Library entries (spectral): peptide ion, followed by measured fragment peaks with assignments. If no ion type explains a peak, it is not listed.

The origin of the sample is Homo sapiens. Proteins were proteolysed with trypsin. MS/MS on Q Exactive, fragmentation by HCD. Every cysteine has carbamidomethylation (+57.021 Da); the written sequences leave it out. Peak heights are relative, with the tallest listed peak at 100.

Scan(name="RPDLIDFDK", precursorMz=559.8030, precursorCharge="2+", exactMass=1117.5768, peak_mz=[84.082,86.097,120.082,129.104,130.087,147.114,199.182,227.178,254.163,262.142,369.192,409.216,482.280,524.245,550.799,551.293,595.357,710.395,857.445,972.487], intensity=[26,100,24,43,21,37,27,12,6,19,13,13,8,6,7,8,6,36,7,21], annotation=["imm K-NH3","imm L/I","imm F","y_1-H2O","y_1-NH3","y_1","internal LI-CO","internal LI","b_2","y_2","b_3","y_3","b_4","y_4","p-H2O++","p-NH3++","b_5","b_6","b_7","b_8"])
Confidence in the match: near certain

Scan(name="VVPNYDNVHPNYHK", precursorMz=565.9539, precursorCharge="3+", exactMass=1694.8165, peak_mz=[129.103,130.089,136.077,147.115,171.152,199.148,490.199,499.907,562.274,643.805,658.335,700.834,703.312,749.362,795.393], intensity=[67,19,36,30,100,35,18,27,16,19,62,44,15,32,19], annotation=["y_1-H2O","y_1-NH3","imm Y","y_1","a_2","b_2","internal PNYD","y_12+++","y_9++","y_10++","y_5","y_11++","internal PNYDNV","y_12++","y_6"])
Confidence in the match: near certain